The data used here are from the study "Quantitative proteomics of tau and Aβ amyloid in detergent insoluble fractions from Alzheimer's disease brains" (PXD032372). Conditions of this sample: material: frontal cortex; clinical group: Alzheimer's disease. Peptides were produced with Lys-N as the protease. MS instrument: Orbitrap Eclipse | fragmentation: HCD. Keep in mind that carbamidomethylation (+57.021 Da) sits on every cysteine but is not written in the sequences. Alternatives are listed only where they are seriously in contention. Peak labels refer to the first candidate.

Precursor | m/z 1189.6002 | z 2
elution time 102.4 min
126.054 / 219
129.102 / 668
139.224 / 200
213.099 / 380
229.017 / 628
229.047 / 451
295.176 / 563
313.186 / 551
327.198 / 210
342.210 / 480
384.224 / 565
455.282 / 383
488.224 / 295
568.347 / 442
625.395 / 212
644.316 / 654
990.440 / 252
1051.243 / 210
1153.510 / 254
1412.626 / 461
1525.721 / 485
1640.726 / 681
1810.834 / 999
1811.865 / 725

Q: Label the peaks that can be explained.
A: {"y2+": 213.099, "b3-H2O+": 295.176, "b3+": 313.186, "b4+": 384.224, "y4+": 488.224, "b6+": 568.347, "y6+": 644.316, "y9+": 990.440, "y10+": 1153.510, "y13+": 1412.626, "y14+": 1525.721, "y15+": 1640.726, "y17+": 1810.834}

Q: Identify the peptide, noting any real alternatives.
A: {"(+42.01)-AKAAAIGIDLGTTYSCVGVFQHG": 0.90}

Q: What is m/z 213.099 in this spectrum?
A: For m/z 213.099, the assignment is y2+: the last 2 residues (HG), charge 1+.

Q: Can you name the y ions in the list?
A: y2, y4, y6, y9, y10, y13, y14, y15 and y17.

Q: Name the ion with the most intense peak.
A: Peak at m/z 1810.834, assigned y17+: the last 17 residues (GIDLGTTYSCVGVFQHG), charge 1+.